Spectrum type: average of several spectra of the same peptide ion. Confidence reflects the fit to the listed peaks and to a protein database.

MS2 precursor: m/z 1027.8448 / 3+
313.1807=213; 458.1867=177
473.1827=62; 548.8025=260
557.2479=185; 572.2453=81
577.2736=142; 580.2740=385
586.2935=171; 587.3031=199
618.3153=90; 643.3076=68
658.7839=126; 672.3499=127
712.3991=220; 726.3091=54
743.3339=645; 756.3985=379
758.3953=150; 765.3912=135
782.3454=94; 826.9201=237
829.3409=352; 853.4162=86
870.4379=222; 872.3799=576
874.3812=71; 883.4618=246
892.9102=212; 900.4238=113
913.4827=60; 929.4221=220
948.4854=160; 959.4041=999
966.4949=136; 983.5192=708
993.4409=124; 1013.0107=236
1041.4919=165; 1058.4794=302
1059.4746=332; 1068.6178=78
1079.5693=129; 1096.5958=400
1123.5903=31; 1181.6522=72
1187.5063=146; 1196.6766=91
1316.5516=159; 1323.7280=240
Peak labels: y4 at 580.2740, y5 +Y at 743.3339, y6 +E at 872.3799, y7 +S at 959.4041, y8 +V at 1058.4794, y9 +E at 1187.5063, y10 +E at 1316.5516, y10^2 at 658.7839, y16^2 at 993.4409, b3 +LAQ at 313.1807, b5 +IC(cam) at 586.2935, b6 +G at 643.3076, b7 +L at 756.3985, b8 +N at 870.4379, b9 +I at 983.5192, b10 +I at 1096.5958, b12 +VQ at 1323.7280, y5-17 at 726.3091, b8-17 at 853.4162, b9-17 at 966.4949, b10-17 at 1079.5693, a10 at 1068.6178, internal QVDD at 458.1867, internal DDLE at 473.1827, y8+i at 1059.4746
Potential peptides:
  LAQIC(cam)GLNIIVQVDDLEEVSEYYQNR (0.99)
Modifications: carbamidomethylation on C5
Formula: C134H213N35O46S
Calculated monoisotopic mass: 3080.5125 Da
Matched intensity: 64%
Order not shown by the fragments: L1-Q3, I4-C5, V11-Q12, V13-L16, Y23-R26

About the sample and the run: Sample organism: Zea mays. Fragmentation was done with CID.